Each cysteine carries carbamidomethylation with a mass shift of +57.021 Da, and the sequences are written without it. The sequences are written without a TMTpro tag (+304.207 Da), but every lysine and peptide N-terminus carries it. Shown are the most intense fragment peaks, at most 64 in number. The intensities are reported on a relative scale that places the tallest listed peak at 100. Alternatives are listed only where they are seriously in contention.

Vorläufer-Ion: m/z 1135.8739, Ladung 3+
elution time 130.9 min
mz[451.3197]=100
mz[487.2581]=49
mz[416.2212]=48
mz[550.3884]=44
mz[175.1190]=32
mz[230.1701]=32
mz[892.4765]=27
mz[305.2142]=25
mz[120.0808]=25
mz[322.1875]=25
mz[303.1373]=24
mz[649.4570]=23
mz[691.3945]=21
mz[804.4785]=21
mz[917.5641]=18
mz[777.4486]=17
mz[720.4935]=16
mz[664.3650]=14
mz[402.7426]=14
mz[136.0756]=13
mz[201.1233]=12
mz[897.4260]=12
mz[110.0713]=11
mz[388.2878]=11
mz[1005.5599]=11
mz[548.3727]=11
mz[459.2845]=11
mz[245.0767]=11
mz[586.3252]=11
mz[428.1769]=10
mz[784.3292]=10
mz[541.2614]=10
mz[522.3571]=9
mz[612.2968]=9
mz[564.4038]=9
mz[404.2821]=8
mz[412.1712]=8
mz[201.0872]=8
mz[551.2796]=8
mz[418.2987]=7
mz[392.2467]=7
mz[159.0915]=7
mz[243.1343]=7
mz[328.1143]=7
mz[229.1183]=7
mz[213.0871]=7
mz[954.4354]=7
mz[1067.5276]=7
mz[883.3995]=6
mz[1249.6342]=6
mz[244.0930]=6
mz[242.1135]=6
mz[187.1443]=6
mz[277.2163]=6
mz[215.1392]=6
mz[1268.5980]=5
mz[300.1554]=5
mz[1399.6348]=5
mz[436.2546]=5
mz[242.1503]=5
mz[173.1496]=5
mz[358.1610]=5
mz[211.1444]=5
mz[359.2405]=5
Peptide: MDLIDLEDETIDAEVMNSLAVTMDDFR
Reliability: secure, 99%
Mods: only the fixed ones; Theoretical neutral mass: 3404.5998 Da; Bond coverage: 15 of 26; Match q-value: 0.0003; Source protein: Transitional endoplasmic reticulum ATPase (VCP, P55072); Measured neutral mass: 3404.600 Da; Order not shown by the fragments: E7-D8, E9-V15, N17-S18, T22-D25
Ion assignments: y1 at 175.1190, b5 at 892.4765, whole tag at 305.2142, imm F at 120.0808, y2 at 322.1875, b4 at 777.4486, b3 at 664.3650, b6 at 1005.5599, y6 at 784.3292, b2 at 551.2796, y8 at 954.4354, y9 at 1067.5276, y7 at 883.3995, b8 at 1249.6342, y11 at 1268.5980, IDA internal at 300.1554, y12 at 1399.6348, b1 at 436.2546, DLE internal at 358.1610

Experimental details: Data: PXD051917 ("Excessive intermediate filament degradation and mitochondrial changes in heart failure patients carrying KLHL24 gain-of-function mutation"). The sample analysed here came from Homo sapiens. The digestion used trypsin. The spectra come from Orbitrap Exploris 480, and fragmentation was by HCD.